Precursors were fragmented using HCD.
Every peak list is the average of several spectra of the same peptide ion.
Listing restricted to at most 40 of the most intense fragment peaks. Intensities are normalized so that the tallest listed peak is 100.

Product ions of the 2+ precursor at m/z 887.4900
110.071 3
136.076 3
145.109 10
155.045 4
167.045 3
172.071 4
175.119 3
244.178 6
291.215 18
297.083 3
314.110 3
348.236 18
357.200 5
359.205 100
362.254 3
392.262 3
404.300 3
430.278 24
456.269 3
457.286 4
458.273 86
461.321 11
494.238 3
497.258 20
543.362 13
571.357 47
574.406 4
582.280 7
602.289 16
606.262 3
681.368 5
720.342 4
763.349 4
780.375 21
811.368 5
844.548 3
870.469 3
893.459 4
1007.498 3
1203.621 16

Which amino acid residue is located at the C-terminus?
Arginine [R].

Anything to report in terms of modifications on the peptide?
Yes, the peptide has an iTRAQ 4-plex tag on the N-terminus.

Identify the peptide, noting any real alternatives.
(itraq4)-VDVIPVNLPGEHGQR (99%)

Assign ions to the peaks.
{"imm. H": 110.071, "whole tag": 145.109, "y_1": 175.119, "b_1": 244.178, "b_2": 359.205, "a_3": 430.278, "b_3": 458.273, "y_4": 497.258, "a_4": 543.362, "b_4": 571.357, "PGEHGQ internal": 606.262, "y_7-NH3": 763.349, "y_7": 780.375, "y_8": 893.459, "y_9": 1007.498, "y_11": 1203.621}

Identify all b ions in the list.
b1, b2, b3 and b4.

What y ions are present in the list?
y1, y4, y7, y8, y9 and y11.

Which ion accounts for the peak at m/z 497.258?
The ion at m/z 497.258 is y_4, corresponding to the last 4 residues (HGQR), charge 1+.